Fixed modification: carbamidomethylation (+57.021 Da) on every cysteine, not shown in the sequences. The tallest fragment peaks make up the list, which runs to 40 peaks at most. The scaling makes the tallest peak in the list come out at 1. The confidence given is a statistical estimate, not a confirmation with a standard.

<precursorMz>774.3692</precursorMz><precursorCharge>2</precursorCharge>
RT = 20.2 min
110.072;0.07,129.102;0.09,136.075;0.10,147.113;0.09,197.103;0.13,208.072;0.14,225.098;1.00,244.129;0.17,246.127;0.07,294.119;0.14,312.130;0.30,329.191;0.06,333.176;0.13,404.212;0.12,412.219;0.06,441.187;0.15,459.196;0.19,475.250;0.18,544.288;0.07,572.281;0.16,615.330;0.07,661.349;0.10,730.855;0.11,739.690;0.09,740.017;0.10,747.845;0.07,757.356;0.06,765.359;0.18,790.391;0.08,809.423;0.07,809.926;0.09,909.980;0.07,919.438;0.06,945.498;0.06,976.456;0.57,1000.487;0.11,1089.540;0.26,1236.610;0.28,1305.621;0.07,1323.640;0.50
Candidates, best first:
#1 SHSFIGEESVAAGEK | 0.99
PTMs: none
Monoisotopic mass: 1546.7264 Da
Intensity explained: 78%
Protein: Inositol monophosphatase 1 (IMPA1, P29218)
Protein's organism: Homo sapiens
Stretches of unproven order: S9-V10, G13-E14
Peak assignments:
| m/z | ion |
|---|---|
| 147.113 | y1+ |
| 333.176 | y3+ |
| 404.212 | y4+ |
| 475.250 | y5+ |
| 661.349 | y7+ |
| 790.391 | y8+ |
| 919.438 | y9+ |
| 976.456 | y10+ |
| 1089.540 | y11+ |
| 1236.610 | y12+ |
| 1323.640 | y13+ |
| 730.855 | y14++ |
| 225.098 | b2+ |
| 312.130 | b3+ |
| 459.196 | b4+ |
| 572.281 | b5+ |
| 129.102 | y1-H2O+ |
| 1305.621 | y13-H2O+ |
| 294.119 | b3-H2O+ |
| 441.187 | b4-H2O+ |
| 197.103 | a2+ |
| 544.288 | a5+ |
| 765.359 | precursor-H2O++ |
| 110.072 | Imm-H |

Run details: The sample is from Homo sapiens. Sample conditions: run type: fraction series; strain: Hep3B; material: cells; health: hepatocellular carcinoma; method: Q Exactive, data-dependent LC-MS/MS; fraction: fraction 20. Peptides were fragmented with HCD.